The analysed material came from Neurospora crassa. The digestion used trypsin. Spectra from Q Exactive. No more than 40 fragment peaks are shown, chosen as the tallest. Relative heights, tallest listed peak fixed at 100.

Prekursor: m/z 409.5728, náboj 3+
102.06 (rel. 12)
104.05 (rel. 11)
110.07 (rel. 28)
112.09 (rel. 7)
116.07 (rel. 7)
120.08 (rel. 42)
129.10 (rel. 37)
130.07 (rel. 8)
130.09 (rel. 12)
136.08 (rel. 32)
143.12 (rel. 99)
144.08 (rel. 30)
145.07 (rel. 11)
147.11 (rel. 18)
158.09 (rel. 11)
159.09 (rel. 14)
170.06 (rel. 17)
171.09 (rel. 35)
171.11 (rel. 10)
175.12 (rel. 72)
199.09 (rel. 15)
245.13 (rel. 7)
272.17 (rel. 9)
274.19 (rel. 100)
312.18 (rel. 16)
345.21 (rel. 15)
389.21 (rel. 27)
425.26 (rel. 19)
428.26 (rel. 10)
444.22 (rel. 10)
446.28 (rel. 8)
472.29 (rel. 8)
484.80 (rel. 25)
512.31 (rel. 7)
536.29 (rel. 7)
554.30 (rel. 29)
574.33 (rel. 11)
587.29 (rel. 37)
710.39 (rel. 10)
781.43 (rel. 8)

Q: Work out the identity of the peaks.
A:
y1 +R: 175.12
y2 +H: 312.18
y3 +L: 425.26
y4 +E: 554.30
y6 +GV: 710.39
y7 +A: 781.43
b4: 446.28
b6 +AG: 574.33
y1-17: 158.09
y4-18: 536.29
b4-18: 428.26
imm. E: 102.06
imm. H: 110.07
imm. R-17: 112.09
imm. F: 120.08

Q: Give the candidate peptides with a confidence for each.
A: KGIFAGVELHR
Estimated confidence: near certain, 99%

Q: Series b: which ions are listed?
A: b4 and b6.

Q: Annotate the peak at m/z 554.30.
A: The ion at m/z 554.30 is y4, corresponding to the last 4 residues (ELHR), charge 1+.

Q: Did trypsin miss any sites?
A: Cleavage was missed after K1, for a total of 1.

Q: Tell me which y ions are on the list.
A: y1, y2, y3, y4, y6 and y7.